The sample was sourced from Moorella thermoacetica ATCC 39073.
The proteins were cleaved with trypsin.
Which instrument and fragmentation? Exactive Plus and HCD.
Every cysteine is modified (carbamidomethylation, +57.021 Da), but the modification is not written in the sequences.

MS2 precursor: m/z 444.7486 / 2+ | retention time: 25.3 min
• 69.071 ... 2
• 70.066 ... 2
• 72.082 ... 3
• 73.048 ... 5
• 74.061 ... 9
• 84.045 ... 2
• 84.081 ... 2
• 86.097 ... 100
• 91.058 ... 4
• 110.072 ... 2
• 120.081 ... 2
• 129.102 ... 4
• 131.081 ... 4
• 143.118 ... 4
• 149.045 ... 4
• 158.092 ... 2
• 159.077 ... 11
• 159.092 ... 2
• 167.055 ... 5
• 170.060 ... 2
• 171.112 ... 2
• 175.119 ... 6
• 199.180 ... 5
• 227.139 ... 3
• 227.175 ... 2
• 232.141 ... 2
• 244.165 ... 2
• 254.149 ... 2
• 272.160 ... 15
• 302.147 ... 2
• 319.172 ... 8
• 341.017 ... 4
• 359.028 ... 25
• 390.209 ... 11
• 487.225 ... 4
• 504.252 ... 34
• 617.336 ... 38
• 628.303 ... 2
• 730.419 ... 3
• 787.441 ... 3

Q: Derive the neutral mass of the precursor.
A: M = (m/z − 1.00728) × 2 = 887.483 Da.

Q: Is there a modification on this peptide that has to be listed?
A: No, nothing to report.

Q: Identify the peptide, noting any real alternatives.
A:
#1 TGILNASGR	99%

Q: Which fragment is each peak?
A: {"175.119": "y1", "232.141": "y2", "319.172": "y3", "390.209": "y4", "504.252": "y5", "617.336": "y6", "730.419": "y7", "787.441": "y8", "159.077": "b2", "272.160": "b3", "158.092": "y1-NH3", "302.147": "y3-NH3", "487.225": "y5-NH3", "254.149": "b3-H2O", "74.061": "a1", "131.081": "a2", "244.165": "a3", "143.118": "int GI-CO", "171.112": "int GI", "199.180": "int IL-CO", "227.175": "int IL", "86.097": "imm. L/I"}